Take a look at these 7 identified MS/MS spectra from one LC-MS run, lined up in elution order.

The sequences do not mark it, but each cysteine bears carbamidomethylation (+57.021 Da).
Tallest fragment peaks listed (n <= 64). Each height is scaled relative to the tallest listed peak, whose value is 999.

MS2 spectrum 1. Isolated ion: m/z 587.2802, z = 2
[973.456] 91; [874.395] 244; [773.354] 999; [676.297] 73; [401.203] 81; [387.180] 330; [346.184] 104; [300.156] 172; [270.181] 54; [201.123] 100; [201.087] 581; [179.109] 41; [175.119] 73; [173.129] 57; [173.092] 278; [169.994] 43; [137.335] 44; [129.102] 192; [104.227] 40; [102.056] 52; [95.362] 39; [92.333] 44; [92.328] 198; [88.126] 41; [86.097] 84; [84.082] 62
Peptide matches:
1. AEVTPSQDGNR, 99%
Formula: C46H76N16O20 | Mass error: +3.1 ppm | Intensity explained: 76% | From protein: Kelch-like ECH-associated protein 1 (Keap1, Q9Z2X8)
Labelled peaks:
  102.056 immonium E
  173.092 a2
  173.129 int. VT-CO
  175.119 y1
  201.087 b2
  201.123 int. VT
  300.156 b3
  346.184 y3
  387.180 y7^2
  401.203 b4
  676.297 y6
  773.354 y7
  874.395 y8

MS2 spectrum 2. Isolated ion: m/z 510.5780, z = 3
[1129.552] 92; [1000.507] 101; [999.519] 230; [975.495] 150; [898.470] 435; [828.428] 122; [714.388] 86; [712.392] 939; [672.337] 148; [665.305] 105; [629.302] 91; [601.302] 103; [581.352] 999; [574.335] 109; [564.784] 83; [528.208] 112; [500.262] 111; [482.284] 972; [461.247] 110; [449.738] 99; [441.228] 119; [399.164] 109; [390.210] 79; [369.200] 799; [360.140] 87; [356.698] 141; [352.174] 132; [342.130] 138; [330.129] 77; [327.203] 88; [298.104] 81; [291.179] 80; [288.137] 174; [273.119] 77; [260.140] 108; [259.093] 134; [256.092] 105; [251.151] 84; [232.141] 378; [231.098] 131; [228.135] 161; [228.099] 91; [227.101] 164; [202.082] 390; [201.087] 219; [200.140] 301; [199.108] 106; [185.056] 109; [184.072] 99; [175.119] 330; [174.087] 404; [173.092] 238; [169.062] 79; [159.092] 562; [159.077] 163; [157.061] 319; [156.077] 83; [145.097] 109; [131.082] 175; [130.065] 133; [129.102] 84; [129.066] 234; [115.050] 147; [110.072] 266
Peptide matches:
1. NSAEETWMVIHGR, 99%
Formula: C65H100N20O21S | Mass error: +1.9 ppm | Intensity explained: 71% | From protein: Cytochrome b5 type B (Cyb5b, Q9CQX2)
Labelled peaks:
  110.072 immonium H
  131.082 int. SA-CO
  159.077 int. SA
  159.092 immonium W
  173.092 int. AE-CO
  174.087 a2
  175.119 y1
  184.072 b2-H2O
  185.056 b2-NH3
  201.087 int. AE
  202.082 b2
  231.098 int. ET
  232.141 y2
  251.151 int. IH
  256.092 b3-NH3
  259.093 int. EE
  273.119 b3
  291.179 y5^2
  330.129 int. AEE
  342.130 int. EET-H2O
  352.174 y3-NH3
  356.698 y6^2
  360.140 int. EET
  369.200 y3
  441.228 y7-NH3^2
  449.738 y7^2
  482.284 y4
  500.262 y8^2
  564.784 y9^2
  581.352 y5
  629.302 y10^2
  712.392 y6
  898.470 y7
  999.519 y8

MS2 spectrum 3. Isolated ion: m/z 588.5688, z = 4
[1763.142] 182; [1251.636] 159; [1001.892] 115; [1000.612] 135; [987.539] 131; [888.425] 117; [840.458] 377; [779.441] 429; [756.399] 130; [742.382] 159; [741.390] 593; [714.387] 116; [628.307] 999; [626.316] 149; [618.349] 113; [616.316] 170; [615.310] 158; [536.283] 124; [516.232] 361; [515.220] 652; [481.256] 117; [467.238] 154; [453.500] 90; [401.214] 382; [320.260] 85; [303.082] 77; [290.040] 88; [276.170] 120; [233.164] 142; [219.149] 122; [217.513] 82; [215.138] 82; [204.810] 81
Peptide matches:
1. ERNDLIVFLADQSAPYFKPK, 90%
Formula: C109H167N27O31 | Mass error: +5.9 ppm | Intensity explained: 56% | From protein: T-cell immunomodulatory protein (Itfg1, Q99KW9)
Labelled peaks:
  276.170 int. FK
  515.220 b4
  626.316 y11^2
  628.307 b5
  741.390 b6
  742.382 b13-H2O^2
  756.399 y13^2
  779.441 y6
  840.458 b7
  987.539 b8
  1251.636 y11

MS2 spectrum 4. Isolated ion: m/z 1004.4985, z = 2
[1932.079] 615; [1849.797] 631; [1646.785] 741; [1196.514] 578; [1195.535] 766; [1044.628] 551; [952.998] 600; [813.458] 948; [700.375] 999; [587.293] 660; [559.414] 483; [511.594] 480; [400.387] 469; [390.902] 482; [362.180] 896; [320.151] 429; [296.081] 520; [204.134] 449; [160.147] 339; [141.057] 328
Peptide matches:
1. (pyro)-QLHPQLLPDDYLDCLGK, 90%
Formula: C90H138N22O28S | Mass error: +2.6 ppm | Intensity explained: 46% | From protein: Glypican-1 (Gpc1, Q9QZF2)
Labelled peaks:
  204.134 y2
  362.180 b3
  587.293 b5
  700.375 b6
  813.458 b7
  1195.535 y10
  1646.785 y14

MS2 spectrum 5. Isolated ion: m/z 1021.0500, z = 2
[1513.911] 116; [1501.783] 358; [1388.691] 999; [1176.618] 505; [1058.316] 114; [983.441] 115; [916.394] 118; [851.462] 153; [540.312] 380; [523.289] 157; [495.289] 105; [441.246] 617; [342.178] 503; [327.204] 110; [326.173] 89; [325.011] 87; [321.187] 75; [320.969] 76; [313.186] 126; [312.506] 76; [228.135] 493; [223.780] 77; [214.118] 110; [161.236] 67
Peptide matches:
1. NLNVVIPDPDILTFDLDK, 90%
Formula: C93H149N21O30 | Mass error: +3.7 ppm | Intensity explained: 79% | From protein: Protein phosphatase 1L (Ppm1l, Q8BHN0)
Labelled peaks:
  214.118 int. NV
  228.135 b2
  313.186 int. NVV
  326.173 int. IPD
  327.204 int. LNV
  342.178 b3
  441.246 b4
  523.289 b5-NH3
  540.312 b5
  1176.618 y10
  1388.691 y12
  1501.783 y13

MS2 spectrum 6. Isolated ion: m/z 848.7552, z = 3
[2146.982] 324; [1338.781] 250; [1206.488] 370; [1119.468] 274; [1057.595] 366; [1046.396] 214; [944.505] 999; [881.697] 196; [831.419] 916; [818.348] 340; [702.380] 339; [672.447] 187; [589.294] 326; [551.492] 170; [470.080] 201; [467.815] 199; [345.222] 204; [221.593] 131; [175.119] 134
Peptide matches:
1. RDTMADGAWDSPALLLELEDAVR, 90%
Formula: C109H174N30O38S | Mass error: +4.4 ppm | Intensity explained: 74% | From protein: Neuronal pentraxin receptor (Nptxr, Q99J85)
Labelled peaks:
  175.119 y1
  345.222 y3
  589.294 y5
  702.380 y6
  818.348 b8
  831.419 y7
  944.505 y8
  1057.595 y9
  1119.468 b10
  1206.488 b11
  1338.781 y12

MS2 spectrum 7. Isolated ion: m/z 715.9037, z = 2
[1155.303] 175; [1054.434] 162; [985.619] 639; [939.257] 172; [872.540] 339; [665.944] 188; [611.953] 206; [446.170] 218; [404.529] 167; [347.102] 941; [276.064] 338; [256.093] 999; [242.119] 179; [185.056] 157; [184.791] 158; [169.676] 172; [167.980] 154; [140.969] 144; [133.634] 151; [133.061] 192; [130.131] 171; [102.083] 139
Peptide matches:
1. DCAVLSAILDLIK, 90%
Formula: C63H111N15O20S | Mass error: +5.4 ppm | Intensity explained: 40% | From protein: ATP-dependent DNA/RNA helicase DHX36 (Dhx36, Q8VHK9)
Labelled peaks:
  276.064 b2
  347.102 b3
  446.170 b4
  872.540 y8
  985.619 y9

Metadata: Taxon: Mus musculus. Sample details: strain: LLCsr; tumor type: lung cancer; extract: membrane-enriched fraction. enzyme=trypsin. The instrument was Q Exactive, and the fragmentation method was HCD.